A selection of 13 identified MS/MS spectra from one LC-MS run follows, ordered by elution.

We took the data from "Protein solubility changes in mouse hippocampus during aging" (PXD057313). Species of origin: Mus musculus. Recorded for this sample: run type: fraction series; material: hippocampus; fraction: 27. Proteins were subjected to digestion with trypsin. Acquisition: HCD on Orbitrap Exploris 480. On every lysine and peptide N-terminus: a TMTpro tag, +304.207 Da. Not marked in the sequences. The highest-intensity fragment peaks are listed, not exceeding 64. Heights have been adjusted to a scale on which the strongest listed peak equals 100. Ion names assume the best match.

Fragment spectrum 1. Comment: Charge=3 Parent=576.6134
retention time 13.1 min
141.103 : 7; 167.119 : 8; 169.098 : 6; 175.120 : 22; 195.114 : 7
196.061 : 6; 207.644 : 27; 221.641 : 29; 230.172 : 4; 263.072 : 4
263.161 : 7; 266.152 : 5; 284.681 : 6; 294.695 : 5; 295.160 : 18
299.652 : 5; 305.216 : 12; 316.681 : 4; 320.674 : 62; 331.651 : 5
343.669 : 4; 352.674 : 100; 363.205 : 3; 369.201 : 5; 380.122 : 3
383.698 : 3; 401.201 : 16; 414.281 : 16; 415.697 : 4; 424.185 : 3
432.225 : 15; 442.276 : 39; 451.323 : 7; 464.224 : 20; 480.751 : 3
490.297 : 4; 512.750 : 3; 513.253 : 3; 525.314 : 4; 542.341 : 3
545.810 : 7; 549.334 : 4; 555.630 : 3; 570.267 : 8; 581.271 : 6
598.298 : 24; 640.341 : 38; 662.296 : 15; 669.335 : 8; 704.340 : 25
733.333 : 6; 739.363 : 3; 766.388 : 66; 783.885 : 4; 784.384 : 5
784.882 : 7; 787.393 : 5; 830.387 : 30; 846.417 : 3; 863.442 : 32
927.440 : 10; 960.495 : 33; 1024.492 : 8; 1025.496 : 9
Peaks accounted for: [(175.12, "y1"), (662.30, "y5"), (331.65, "y5++"), (733.33, "y6"), (830.39, "y7"), (415.70, "y7++"), (927.44, "y8"), (464.22, "y8++"), (1024.49, "y9"), (512.75, "y9++"), (570.27, "y10++"), (442.28, "b1"), (221.64, "b1++"), (295.16, "b2++"), (704.34, "b3"), (352.67, "b3++"), (401.20, "b4++"), (598.30, "y5-CH4SO"), (299.65, "y5-CH4SO++"), (669.34, "y6-CH4SO"), (766.39, "y7-CH4SO"), (383.70, "y7-CH4SO++"), (863.44, "y8-CH4SO"), (432.23, "y8-CH4SO++"), (960.50, "y9-CH4SO"), (480.75, "y9-CH4SO++"), (525.31, "b2-CH4SO"), (640.34, "b3-CH4SO"), (343.67, "b3-H2O++"), (414.28, "a1"), (141.10, "int(PA-CO)"), (167.12, "int(PP-CO)"), (169.10, "int(PA)"), (195.11, "int(PP)"), (263.07, "int(M(ox)D)"), (266.15, "int(PPA)"), (363.21, "int(PPPA)"), (305.22, "whole tag"), (513.25, "y9++ iso1"), (1025.50, "y9 iso1")]
ID: HM(ox)DPPPAPM(ox)QDR (99%)
Chemical formula: C66[13C]7H115N19[15N]2O23S2
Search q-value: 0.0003
Stretches of unproven order: P8-D11

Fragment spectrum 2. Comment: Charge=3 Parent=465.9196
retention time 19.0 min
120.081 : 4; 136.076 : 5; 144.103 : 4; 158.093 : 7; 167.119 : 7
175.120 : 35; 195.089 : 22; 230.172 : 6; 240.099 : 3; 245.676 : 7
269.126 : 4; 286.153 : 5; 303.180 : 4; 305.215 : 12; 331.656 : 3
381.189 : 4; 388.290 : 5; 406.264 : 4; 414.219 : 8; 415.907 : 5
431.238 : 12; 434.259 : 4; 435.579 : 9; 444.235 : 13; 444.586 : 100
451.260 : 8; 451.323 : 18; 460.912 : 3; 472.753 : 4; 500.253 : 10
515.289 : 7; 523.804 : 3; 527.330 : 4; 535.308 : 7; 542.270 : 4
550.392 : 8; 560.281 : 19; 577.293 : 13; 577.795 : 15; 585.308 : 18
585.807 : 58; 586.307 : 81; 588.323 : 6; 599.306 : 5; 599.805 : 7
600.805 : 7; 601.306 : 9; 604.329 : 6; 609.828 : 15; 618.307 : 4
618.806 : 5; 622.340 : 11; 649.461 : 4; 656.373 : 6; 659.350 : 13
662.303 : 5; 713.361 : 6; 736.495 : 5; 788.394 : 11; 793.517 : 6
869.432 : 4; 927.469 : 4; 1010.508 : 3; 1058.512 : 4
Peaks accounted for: [(175.12, "y1"), (303.18, "y2"), (431.24, "y3"), (560.28, "y4"), (659.35, "y5"), (788.39, "y6"), (472.75, "y7++"), (158.09, "y1-NH3"), (286.15, "y2-NH3"), (542.27, "y4-H2O"), (927.47, "y7-NH3"), (444.59, "precursor-CH4SO+++"), (305.22, "whole tag")]
ID: M(ox)REVEQQR (99%)
Chemical formula: C50[13C]7H99N17[15N]2O19S
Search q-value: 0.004
Stretches of unproven order: none

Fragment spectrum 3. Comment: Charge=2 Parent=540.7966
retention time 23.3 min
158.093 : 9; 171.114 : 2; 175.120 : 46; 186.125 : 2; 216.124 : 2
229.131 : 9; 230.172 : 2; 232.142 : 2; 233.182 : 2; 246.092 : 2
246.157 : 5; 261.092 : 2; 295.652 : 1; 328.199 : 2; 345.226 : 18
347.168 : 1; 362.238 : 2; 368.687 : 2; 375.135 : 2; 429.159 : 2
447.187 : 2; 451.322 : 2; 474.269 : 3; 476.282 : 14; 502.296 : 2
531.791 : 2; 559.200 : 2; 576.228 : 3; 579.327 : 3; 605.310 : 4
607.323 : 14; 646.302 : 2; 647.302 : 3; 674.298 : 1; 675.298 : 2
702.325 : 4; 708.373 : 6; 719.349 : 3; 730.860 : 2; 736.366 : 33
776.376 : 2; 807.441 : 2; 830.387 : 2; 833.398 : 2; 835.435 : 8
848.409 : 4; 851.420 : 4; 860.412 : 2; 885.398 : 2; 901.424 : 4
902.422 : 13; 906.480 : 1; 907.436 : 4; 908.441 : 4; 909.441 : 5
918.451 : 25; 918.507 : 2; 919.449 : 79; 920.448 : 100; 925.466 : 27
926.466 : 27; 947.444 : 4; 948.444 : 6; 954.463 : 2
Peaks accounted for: [(175.12, "y1"), (246.16, "y2"), (345.23, "y3"), (474.27, "y4"), (605.31, "y5"), (719.35, "y6"), (362.24, "b1"), (476.28, "b2"), (607.32, "b3"), (736.37, "b4"), (835.44, "b5"), (906.48, "b6"), (158.09, "y1-NH3"), (229.13, "y2-NH3"), (328.20, "y3-NH3"), (702.33, "y6-NH3"), (579.33, "a3"), (708.37, "a4"), (807.44, "a5"), (531.79, "precursor-H2O++"), (375.14, "int(NME)")]
ID: GNMEVAR (99%)
Chemical formula: C38[13C]7H78N12[15N]2O14S
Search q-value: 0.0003
Stretches of unproven order: none

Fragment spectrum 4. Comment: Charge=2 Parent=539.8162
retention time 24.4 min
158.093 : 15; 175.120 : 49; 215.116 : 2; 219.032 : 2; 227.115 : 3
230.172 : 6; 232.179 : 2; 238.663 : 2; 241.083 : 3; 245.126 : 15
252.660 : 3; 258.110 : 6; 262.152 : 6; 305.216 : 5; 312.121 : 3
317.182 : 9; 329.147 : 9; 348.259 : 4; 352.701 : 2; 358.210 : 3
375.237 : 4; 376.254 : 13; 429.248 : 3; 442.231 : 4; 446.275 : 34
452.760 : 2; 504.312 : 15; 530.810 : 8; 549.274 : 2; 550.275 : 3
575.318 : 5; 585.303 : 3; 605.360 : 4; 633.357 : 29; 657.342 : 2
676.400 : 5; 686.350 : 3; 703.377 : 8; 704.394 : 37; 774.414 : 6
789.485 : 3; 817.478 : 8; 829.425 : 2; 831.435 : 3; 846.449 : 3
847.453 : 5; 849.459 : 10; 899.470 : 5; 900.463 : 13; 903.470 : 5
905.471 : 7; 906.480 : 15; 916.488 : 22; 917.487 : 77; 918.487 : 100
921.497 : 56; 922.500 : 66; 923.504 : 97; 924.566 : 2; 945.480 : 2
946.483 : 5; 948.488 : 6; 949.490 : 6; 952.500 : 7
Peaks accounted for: [(175.12, "y1"), (262.15, "y2"), (375.24, "y3"), (446.28, "y4"), (575.32, "y5"), (703.38, "y6"), (376.25, "b1"), (504.31, "b2"), (633.36, "b3"), (704.39, "b4"), (817.48, "b5"), (158.09, "y1-NH3"), (245.13, "y2-NH3"), (358.21, "y3-NH3"), (429.25, "y4-NH3"), (686.35, "y6-NH3"), (348.26, "a1"), (605.36, "a3"), (676.40, "a4"), (789.49, "a5"), (530.81, "precursor-H2O++"), (329.15, "int(QEA)"), (442.23, "int(QEAL)"), (305.22, "whole tag")]
ID: AQEALSR (99%)
Chemical formula: C39[13C]7H80N12[15N]2O15
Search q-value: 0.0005
Stretches of unproven order: none

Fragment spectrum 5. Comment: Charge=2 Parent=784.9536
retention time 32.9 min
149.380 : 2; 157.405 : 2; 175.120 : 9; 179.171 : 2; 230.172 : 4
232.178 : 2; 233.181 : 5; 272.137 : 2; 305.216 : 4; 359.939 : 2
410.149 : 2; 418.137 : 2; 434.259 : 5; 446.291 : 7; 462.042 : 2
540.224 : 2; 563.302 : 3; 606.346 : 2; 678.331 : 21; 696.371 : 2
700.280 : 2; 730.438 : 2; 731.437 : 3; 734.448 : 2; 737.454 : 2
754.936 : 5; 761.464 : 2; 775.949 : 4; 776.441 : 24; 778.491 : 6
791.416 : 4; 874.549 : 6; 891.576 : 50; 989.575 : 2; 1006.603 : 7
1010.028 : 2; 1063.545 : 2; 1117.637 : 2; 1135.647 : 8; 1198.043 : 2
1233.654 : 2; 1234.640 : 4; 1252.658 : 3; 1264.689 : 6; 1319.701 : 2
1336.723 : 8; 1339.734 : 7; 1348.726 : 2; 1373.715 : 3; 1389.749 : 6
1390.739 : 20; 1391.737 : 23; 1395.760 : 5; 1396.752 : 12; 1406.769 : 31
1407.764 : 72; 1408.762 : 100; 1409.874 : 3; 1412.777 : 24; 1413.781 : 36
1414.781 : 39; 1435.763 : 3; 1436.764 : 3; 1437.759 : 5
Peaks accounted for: [(175.12, "y1"), (778.49, "y4"), (891.58, "y5"), (446.29, "y5++"), (1006.60, "y6"), (1135.65, "y7"), (434.26, "b1"), (563.30, "b2"), (678.33, "b3"), (791.42, "b4"), (272.14, "y2-NH3"), (761.46, "y4-NH3"), (874.55, "y5-NH3"), (989.58, "y6-NH3"), (1117.64, "y7-H2O"), (775.95, "precursor-H2O++"), (776.44, "precursor-NH3++"), (305.22, "whole tag")]
ID: EEDIGKNR (99%)
Chemical formula: C54[13C]14H115N15[15N]4O22
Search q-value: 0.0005
Stretches of unproven order: G5-N7

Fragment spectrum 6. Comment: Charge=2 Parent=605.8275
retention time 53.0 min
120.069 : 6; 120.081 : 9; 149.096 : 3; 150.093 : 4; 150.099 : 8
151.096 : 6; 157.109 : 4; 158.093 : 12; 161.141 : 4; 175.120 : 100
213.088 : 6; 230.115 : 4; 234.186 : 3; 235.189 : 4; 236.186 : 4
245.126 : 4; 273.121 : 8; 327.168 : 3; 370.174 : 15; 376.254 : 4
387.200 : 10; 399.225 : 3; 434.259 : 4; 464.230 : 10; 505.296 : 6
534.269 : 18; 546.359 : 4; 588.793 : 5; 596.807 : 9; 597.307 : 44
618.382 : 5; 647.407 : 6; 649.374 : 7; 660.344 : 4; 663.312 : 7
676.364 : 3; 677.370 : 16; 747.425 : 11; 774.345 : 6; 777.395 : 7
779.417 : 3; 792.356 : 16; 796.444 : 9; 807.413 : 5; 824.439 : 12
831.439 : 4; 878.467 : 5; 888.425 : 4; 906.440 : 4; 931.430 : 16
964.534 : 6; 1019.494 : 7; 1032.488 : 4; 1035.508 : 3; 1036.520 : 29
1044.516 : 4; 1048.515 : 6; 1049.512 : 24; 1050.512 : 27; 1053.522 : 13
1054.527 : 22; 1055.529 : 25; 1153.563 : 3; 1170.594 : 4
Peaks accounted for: [(175.12, "y1"), (464.23, "y4"), (777.40, "y7"), (434.26, "b1"), (505.30, "b2"), (618.38, "b3"), (747.43, "b4"), (878.47, "b5"), (157.11, "y1-H2O"), (158.09, "y1-NH3"), (245.13, "y2-NH3")]
ID: EAIEMASR (90%) or EALEMASR (5%)
These differ only by I and L, which have the same mass.
Chemical formula: C44[13C]7H88N12[15N]2O17S
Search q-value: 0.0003
Stretches of unproven order: A6-S7

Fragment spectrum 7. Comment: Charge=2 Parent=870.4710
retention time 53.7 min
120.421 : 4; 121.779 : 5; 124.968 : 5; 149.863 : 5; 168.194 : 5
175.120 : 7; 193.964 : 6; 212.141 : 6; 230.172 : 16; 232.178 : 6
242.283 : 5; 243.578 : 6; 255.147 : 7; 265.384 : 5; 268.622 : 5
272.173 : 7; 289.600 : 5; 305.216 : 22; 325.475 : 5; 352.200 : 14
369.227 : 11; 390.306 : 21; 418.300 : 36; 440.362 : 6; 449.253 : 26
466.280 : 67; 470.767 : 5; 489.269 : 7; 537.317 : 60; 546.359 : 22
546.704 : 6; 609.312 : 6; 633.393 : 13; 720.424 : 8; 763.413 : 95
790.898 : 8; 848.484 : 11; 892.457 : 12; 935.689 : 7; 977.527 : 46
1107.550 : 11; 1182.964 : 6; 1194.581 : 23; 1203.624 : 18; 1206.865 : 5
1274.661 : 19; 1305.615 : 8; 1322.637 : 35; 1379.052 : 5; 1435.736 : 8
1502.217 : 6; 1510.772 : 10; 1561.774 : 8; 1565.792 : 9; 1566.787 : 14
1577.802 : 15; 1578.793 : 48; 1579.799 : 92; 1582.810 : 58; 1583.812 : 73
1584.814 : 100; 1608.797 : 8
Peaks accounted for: [(175.12, "y1"), (272.17, "y2"), (369.23, "y3"), (466.28, "y4"), (537.32, "y5"), (763.41, "y7"), (892.46, "y8"), (1107.55, "y10"), (1194.58, "y11"), (1322.64, "y12"), (418.30, "b1"), (546.36, "b2"), (633.39, "b3"), (720.42, "b4"), (848.48, "b5"), (977.53, "b6"), (1203.62, "b8"), (1274.66, "b9"), (255.15, "y2-NH3"), (352.20, "y3-NH3"), (449.25, "y4-NH3"), (1305.62, "y12-NH3"), (390.31, "a1"), (305.22, "whole tag")]
ID: LQSSQEPEAPPPR (99%)
Chemical formula: C69[13C]7H123N19[15N]2O25
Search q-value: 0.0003
Stretches of unproven order: P7-E8

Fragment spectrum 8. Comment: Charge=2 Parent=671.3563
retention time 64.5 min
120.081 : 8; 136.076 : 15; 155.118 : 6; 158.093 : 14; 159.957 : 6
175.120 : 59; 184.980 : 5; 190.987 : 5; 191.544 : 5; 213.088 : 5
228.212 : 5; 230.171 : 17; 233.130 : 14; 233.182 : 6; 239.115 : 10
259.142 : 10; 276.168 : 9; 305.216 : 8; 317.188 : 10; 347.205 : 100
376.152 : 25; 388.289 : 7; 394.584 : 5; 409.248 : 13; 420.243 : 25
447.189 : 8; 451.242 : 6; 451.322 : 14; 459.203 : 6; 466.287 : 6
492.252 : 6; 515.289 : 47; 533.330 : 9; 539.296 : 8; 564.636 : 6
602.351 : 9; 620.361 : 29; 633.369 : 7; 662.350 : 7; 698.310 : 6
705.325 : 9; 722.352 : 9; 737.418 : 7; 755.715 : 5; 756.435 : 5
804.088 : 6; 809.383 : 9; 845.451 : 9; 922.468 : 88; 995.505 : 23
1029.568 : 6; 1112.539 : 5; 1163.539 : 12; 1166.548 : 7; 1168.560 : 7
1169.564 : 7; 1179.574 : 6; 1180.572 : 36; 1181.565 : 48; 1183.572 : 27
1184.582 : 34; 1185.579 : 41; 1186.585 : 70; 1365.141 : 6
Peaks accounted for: [(175.12, "y1"), (276.17, "y2"), (347.21, "y3"), (722.35, "y6"), (809.38, "y7"), (922.47, "y8"), (420.24, "b1"), (533.33, "b2"), (620.36, "b3"), (995.51, "b6"), (158.09, "y1-NH3"), (259.14, "y2-NH3"), (705.33, "y6-NH3"), (602.35, "b3-H2O"), (662.35, "precursor-H2O++"), (376.15, "int(PYD)"), (447.19, "int(PYDA)"), (136.08, "Imm-Y"), (305.22, "whole tag")]
ID: DISPYDATR (99%)
Chemical formula: C52[13C]7H93N13[15N]2O20
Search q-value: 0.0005
Stretches of unproven order: P4-D6

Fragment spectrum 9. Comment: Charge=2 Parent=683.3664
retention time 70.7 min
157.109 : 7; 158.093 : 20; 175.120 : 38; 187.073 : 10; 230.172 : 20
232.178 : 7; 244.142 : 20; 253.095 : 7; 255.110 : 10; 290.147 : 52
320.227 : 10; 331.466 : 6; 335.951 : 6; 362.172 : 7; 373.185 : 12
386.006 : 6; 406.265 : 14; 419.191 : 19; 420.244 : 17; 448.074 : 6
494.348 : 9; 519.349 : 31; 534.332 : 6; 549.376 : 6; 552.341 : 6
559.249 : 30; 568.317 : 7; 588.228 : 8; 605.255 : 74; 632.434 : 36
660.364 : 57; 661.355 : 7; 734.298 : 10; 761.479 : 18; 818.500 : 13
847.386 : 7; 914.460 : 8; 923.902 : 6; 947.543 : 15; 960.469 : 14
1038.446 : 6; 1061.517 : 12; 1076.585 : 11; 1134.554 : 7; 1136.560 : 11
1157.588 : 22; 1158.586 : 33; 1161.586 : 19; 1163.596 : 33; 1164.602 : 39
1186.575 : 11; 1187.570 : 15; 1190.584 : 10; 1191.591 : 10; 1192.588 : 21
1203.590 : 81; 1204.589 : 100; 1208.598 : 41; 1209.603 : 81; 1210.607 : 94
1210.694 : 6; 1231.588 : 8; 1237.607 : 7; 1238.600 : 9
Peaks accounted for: [(175.12, "y1"), (290.15, "y2"), (847.39, "y7"), (960.47, "y8"), (406.27, "b1"), (519.35, "b2"), (1076.59, "b7"), (157.11, "y1-H2O"), (158.09, "y1-NH3")]
ID: TLDEEALDR (90%)
Chemical formula: C51[13C]7H97N13[15N]2O22
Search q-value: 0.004
Stretches of unproven order: D3-L7

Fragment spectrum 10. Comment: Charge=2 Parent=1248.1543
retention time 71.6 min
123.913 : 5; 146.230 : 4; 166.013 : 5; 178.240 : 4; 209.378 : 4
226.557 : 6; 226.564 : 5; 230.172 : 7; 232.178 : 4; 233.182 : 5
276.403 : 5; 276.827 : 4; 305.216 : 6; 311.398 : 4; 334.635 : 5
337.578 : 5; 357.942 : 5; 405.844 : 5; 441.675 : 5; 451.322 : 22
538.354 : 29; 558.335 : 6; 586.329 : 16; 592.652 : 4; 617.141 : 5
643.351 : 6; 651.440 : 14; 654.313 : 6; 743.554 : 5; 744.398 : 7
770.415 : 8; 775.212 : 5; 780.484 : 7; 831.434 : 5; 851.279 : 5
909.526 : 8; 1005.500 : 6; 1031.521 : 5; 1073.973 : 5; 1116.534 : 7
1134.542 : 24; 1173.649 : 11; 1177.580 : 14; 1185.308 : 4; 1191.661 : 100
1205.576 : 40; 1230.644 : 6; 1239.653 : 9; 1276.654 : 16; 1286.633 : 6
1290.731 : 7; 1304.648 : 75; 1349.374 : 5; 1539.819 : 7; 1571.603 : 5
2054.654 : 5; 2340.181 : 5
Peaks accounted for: [(451.32, "y1"), (538.35, "y2"), (651.44, "y3"), (780.48, "y4"), (909.53, "y5"), (1191.66, "y8"), (1290.73, "y9"), (586.33, "b3"), (643.35, "b4"), (744.40, "b5"), (831.43, "b6"), (1005.50, "b8"), (1134.54, "b9"), (1205.58, "b10"), (1304.65, "b11"), (1173.65, "y8-H2O"), (1116.53, "b9-H2O"), (1286.63, "b11-H2O"), (558.34, "a3"), (1177.58, "a10"), (1276.65, "a11"), (654.31, "int(PGQEEL)"), (305.22, "whole tag")]
ID: GSHGTSSSEAVPGQEELSK (99%)
Chemical formula: C92[13C]14H173N25[15N]4O39
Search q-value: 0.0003
Stretches of unproven order: G1-H3, P12-Q14

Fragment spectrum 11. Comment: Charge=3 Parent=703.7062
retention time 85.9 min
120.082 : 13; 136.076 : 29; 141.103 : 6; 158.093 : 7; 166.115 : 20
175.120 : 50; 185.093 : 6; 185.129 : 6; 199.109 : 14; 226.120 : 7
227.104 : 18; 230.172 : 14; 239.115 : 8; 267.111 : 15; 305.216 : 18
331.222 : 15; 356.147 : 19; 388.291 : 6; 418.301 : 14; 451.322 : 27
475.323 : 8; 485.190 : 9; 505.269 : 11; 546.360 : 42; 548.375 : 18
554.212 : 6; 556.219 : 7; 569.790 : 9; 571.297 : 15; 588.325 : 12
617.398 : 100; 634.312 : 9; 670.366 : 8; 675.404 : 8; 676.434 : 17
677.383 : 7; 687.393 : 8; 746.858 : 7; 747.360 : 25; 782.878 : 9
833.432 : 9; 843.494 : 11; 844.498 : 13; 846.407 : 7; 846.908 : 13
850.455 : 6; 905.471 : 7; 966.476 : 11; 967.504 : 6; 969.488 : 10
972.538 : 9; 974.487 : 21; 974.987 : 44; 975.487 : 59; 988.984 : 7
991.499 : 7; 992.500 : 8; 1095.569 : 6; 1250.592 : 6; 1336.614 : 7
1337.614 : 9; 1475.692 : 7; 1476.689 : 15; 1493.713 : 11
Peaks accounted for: [(175.12, "y1"), (331.22, "y2"), (166.12, "y2++"), (588.33, "y5"), (687.39, "y6"), (850.46, "y7"), (746.86, "y13++"), (846.41, "y16++"), (418.30, "b1"), (475.32, "b2"), (546.36, "b3"), (617.40, "b4"), (843.49, "b6"), (972.54, "b7"), (158.09, "y1-NH3"), (571.30, "y5-NH3"), (670.37, "y6-NH3"), (833.43, "y7-NH3"), (991.50, "y9-NH3"), (1475.69, "y13-NH3"), (199.11, "int(PE-CO)"), (227.10, "int(PE)"), (356.15, "int(PEE)"), (485.19, "int(PEEE)"), (136.08, "Imm-Y"), (305.22, "whole tag"), (846.91, "y16++ iso1"), (992.50, "y9-NH3 iso1")]
ID: LGAAPEEESAYVAGERR (99%)
Chemical formula: C84[13C]7H146N24[15N]2O31
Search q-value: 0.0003
Stretches of unproven order: P5-E6, E8-A10, A13-E15

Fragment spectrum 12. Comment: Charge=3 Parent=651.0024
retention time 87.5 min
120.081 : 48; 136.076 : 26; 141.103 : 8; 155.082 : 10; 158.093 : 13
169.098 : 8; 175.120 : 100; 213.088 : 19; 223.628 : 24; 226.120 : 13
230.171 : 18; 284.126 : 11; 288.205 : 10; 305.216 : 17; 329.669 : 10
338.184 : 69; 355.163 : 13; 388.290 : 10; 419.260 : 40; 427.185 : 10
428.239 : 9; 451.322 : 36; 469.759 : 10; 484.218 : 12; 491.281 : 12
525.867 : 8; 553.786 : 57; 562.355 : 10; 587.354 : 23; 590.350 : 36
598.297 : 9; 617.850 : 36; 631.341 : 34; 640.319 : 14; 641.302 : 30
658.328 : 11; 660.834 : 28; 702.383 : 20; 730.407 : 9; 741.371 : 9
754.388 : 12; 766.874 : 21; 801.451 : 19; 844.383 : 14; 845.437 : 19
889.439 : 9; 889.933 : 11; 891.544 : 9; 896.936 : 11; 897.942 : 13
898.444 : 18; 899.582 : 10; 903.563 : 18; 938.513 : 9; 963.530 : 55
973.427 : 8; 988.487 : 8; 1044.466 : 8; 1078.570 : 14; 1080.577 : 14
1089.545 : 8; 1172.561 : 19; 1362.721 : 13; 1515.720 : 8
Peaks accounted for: [(175.12, "y1"), (223.63, "y3++"), (658.33, "y5"), (329.67, "y5++"), (553.79, "y9++"), (660.83, "y11++"), (766.87, "y13++"), (419.26, "b1"), (631.34, "b3"), (730.41, "b4"), (845.44, "b5"), (158.09, "y1-NH3"), (428.24, "y3-H2O"), (640.32, "y5-H2O"), (641.30, "y5-NH3"), (754.39, "y6-NH3"), (988.49, "y8-NH3"), (1089.55, "y9-NH3"), (1515.72, "y13-NH3"), (213.09, "int(PD)"), (427.19, "int(PDVD)"), (484.22, "int(PDRD)"), (120.08, "Imm-F"), (305.22, "whole tag")]
ID: NPDVDTSFLPDRDR (99%)
Chemical formula: C77[13C]7H132N22[15N]2O29
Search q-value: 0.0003
Stretches of unproven order: P2-D3, T6-L9, P10-D11, R12-D13
Another precursor seems to contribute: EGVPGAAGAHVDGELLR (3+), giving y2 288.21, b2 491.28, y5 587.35, b3 590.35, y6 702.38, y7 801.45, y8 938.51, y14 1362.72

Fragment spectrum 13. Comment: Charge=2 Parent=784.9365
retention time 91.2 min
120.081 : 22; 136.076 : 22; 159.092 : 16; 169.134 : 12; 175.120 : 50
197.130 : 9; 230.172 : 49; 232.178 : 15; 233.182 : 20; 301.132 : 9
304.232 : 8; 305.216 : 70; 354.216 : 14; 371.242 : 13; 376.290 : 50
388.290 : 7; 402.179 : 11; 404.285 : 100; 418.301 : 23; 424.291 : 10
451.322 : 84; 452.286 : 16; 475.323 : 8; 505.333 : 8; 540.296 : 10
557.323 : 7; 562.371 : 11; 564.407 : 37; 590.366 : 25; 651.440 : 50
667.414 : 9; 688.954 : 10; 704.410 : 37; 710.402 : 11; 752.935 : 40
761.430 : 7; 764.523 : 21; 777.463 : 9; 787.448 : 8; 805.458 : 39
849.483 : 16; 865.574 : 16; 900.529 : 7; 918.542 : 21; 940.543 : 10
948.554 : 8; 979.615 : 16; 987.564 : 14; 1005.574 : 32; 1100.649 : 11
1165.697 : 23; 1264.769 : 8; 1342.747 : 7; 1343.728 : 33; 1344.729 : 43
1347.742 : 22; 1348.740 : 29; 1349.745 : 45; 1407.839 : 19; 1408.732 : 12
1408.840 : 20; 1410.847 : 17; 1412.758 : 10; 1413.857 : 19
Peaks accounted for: [(175.12, "y1"), (371.24, "y3"), (557.32, "y4"), (452.29, "b1"), (354.22, "y3-NH3"), (540.30, "y4-NH3"), (849.48, "b5-CH4SO"), (424.29, "a1"), (752.94, "precursor-CH4SO++"), (120.08, "Imm-F"), (159.09, "Imm-W"), (305.22, "whole tag")]
ID: FSM(ox)VQVWPVR (90%)
Chemical formula: C67[13C]7H114N16[15N]2O17S
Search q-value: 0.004
Stretches of unproven order: S2-V6, P8-V9